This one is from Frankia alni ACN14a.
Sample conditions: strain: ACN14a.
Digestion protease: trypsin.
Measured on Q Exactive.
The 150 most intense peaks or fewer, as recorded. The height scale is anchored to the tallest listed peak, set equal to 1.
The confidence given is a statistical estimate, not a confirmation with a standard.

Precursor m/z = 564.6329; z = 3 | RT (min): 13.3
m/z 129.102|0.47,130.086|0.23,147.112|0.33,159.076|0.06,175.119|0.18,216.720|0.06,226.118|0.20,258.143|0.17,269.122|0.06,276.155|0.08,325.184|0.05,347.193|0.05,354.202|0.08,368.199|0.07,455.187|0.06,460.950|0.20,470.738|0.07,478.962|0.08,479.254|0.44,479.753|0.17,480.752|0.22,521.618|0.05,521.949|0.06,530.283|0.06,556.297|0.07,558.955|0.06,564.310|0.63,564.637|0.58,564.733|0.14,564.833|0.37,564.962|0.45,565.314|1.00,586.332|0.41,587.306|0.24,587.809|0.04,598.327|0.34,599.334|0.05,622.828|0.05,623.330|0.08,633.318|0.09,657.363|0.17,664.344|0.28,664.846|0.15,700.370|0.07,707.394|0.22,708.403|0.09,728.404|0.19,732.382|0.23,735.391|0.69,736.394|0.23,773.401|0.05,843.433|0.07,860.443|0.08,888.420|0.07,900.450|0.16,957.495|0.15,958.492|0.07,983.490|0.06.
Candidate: ERLAQHPQVNATAEK [99%]
Calculated mass: 1690.8751 Da
Precursor error: +1.1 ppm
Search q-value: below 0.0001
Source protein: Uncharacterized protein (FRAAL0364, Q0RTQ8)
Order taken from the database: R2-Q5
Identified fragments: 129.102 [y1-H2O]; 130.086 [y1-NH3]; 147.112 [y1]; 226.118 [internal PQ]; 258.143 [y2-H2O]; 269.122 [b2-NH3]; 276.155 [y2]; 325.184 [internal PQV]; 347.193 [y3]; 368.199 [b6(2+)]; 470.738 [y9-NH3(2+)]; 479.254 [y9(2+)]; 479.753 [y9(2+)+i]; 480.752 [b8(2+)]; 521.618 [y14(3+)]; 521.949 [y14(3+)+i]; 530.283 [b9(2+)]; 558.955 [precursor-NH3(3+)]; 587.306 [b10(2+)]; 587.809 [b10(2+)+i]; 598.327 [b5]; 599.334 [b5+i]; 622.828 [b11(2+)]; 623.330 [b11(2+)+i]; 633.318 [y6]; 664.344 [b12-H2O(2+)]; 664.846 [b12-H2O(2+)+i]; 707.394 [a6]; 708.403 [a6+i]; 732.382 [y7]; 735.391 [b6]; 736.394 [b6+i]; 773.401 [b14(2+)]; 843.433 [y8-NH3]; 860.443 [y8]; 957.495 [y9]; 958.492 [y9+i]